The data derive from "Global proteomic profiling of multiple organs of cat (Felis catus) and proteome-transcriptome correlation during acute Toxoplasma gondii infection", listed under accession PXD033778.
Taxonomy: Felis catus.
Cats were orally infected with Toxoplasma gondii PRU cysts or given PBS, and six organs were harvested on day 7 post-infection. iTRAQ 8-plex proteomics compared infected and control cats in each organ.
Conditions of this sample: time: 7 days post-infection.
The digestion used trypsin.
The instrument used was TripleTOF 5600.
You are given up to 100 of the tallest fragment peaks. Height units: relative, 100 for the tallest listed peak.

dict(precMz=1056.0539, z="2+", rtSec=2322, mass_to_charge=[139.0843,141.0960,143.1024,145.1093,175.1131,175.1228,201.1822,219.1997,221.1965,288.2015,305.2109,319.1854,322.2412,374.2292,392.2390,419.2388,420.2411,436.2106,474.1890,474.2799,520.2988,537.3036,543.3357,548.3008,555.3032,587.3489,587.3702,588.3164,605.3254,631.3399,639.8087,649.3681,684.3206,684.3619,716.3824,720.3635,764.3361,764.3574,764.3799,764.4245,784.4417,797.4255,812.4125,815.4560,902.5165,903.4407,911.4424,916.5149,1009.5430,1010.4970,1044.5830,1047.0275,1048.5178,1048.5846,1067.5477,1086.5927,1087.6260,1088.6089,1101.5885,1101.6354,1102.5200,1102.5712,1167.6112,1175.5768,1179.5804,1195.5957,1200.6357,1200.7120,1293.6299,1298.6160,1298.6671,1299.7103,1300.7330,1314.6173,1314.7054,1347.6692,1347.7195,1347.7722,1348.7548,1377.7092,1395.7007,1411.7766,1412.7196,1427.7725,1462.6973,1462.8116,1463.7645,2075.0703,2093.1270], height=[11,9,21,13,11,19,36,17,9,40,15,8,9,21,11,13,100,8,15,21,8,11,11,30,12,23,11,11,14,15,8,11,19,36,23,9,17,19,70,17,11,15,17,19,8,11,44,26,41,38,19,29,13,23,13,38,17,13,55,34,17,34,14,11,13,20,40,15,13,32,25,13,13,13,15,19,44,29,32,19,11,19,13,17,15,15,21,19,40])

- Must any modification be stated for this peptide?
  Yes, the peptide carries an iTRAQ 8-plex tag on the N-terminus.

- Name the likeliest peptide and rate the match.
  (itraq8)-DQTDFVGQTVELGELR [confident]

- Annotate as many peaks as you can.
  288.2015 (y2) | 305.2109 (intact tag) | 392.2390 (a1) | 420.2411 (b1) | 520.2988 (a2) | 548.3008 (b2) | 587.3489 (y5) | 631.3399 (b3-H2O) | 716.3824 (y6) | 764.3799 (b4) | 815.4560 (y7) | 911.4424 (b5) | 916.5149 (y8) | 1010.4970 (b6) | 1044.5830 (y9) | 1047.0275 (parent-H2O 2+) | 1067.5477 (b7) | 1101.5885 (y10) | 1195.5957 (b8) | 1200.6357 (y11) | 1347.7195 (y12) | 1377.7092 (b10-H2O) | 1395.7007 (b10)

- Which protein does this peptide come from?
  Cyclin G associated kinase (GAK, A0ABI7VUM1), residues 24 to 39.

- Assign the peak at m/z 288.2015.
  You are looking at y2 at m/z 288.2015, which corresponds to the last 2 residues (LR), charge 1+.